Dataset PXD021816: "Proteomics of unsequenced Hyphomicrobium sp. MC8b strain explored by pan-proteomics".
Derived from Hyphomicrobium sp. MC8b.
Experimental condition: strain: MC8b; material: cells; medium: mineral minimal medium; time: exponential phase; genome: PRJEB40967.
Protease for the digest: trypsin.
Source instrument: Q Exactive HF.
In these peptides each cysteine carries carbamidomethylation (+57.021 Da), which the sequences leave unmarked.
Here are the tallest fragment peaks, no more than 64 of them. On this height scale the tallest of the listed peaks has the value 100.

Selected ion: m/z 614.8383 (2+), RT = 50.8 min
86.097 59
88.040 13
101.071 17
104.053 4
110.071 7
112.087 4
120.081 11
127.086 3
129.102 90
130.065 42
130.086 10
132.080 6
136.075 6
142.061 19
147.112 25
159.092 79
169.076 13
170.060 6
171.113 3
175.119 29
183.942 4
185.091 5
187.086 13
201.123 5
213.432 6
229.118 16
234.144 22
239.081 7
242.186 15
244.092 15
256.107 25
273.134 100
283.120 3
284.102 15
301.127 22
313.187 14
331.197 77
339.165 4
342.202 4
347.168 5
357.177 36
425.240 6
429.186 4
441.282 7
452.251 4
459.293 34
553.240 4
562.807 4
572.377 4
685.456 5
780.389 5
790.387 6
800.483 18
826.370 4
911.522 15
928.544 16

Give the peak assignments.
[(147.112, "y1 +K"), (234.144, "y2 +S"), (331.197, "y3 +P"), (459.293, "y4 +K"), (572.377, "y5 +I"), (685.456, "y6 +L"), (800.483, "y7 +D"), (928.544, "y8 +Q"), (301.127, "b2 +NW"), (429.186, "b3 +Q"), (129.102, "y1-18"), (130.086, "y1-17"), (313.187, "y3-18"), (441.282, "y4-18"), (911.522, "y8-17"), (283.120, "b2-18"), (284.102, "b2-17"), (273.134, "a2"), (185.091, "int(PS)"), (201.123, "int(DL-28)"), (229.118, "int(DL)"), (242.186, "int(IK)"), (244.092, "int(QD)"), (342.202, "int(DLI)"), (357.177, "int(QDL)"), (86.097, "Imm-L/I"), (88.040, "Imm-D"), (101.071, "Imm-Q"), (159.092, "Imm-W")]

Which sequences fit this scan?
NWQDLIKPSK
Estimated confidence: 99%